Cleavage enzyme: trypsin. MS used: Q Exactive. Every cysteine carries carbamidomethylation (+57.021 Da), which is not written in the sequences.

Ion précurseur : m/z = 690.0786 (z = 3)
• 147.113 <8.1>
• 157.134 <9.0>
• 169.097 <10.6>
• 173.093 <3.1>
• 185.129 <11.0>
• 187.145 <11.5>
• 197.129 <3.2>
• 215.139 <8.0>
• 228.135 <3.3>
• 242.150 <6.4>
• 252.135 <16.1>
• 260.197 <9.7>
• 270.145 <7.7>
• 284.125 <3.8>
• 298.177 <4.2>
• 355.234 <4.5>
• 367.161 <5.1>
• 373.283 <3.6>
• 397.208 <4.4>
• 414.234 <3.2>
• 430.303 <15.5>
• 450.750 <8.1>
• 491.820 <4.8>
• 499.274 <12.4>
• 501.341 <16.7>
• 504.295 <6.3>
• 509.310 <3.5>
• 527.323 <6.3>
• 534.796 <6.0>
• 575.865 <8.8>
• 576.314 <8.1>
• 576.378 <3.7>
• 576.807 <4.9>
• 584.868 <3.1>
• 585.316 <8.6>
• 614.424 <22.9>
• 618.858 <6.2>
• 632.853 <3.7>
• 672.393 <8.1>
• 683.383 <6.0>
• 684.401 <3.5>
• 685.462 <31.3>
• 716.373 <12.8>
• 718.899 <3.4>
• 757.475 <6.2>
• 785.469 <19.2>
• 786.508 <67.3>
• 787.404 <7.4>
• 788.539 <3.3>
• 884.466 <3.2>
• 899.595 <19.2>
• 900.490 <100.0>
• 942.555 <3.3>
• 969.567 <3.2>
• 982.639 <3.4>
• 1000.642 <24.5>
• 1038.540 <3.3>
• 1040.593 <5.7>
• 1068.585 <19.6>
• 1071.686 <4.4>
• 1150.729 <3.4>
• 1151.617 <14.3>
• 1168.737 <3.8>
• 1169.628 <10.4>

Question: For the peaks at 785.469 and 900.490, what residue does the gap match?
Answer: The step is 115.021; aspartate (D) has residue mass 115.027 and matches it.

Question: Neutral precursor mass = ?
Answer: 2067.214 Da, i.e. (m/z − 1.00728) × 3.

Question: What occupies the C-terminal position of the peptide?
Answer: Lysine, written K.

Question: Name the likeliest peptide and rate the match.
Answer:
#1 IAYRPAIDPATLTALAGLLK	high, 99%

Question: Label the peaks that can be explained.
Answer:
* 147.113 = y1
* 260.197 = y2
* 373.283 = y3
* 187.145 = y3++
* 430.303 = y4
* 501.341 = y5
* 614.424 = y6
* 685.462 = y7
* 786.508 = y8
* 899.595 = y9
* 1000.642 = y10
* 1071.686 = y11
* 1168.737 = y12
* 584.868 = y12++
* 942.555 = y18++
* 185.129 = b2
* 504.295 = b4
* 785.469 = b7
* 900.490 = b8
* 450.750 = b8++
* 499.274 = b9++
* 1068.585 = b10
* 534.796 = b10++
* 1169.628 = b11
* 585.316 = b11++
* 982.639 = y10-H2O
* 491.820 = y10-H2O++
* 1150.729 = y12-H2O
* 575.865 = y12-H2O++
* 969.567 = y19-NH3++
* 1151.617 = b11-H2O
* 576.314 = b11-H2O++
* 576.807 = b11-NH3++
* 632.853 = b12-H2O++
* 683.383 = b13-H2O++
* 718.899 = b14-H2O++
* 157.134 = a2
* 757.475 = a7
* 1040.593 = a10
* 684.401 = parent-NH3+++
* 169.097 = int PA
* 173.093 = int AT
* 197.129 = int TL-H2O
* 215.139 = int TL
* 242.150 = int LAG
* 252.135 = int PAT-H2O
* 270.145 = int PAT
* 284.125 = int DPA
* 355.234 = int LAGL
* 397.208 = int PAID

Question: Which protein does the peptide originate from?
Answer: site-specific DNA-methyltransferase (adenine-specific) (GPY51_00915, A0A6L9JL74), residues 281 to 300.

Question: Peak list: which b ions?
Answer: b2, b4, b7, b8, b9, b10 and b11.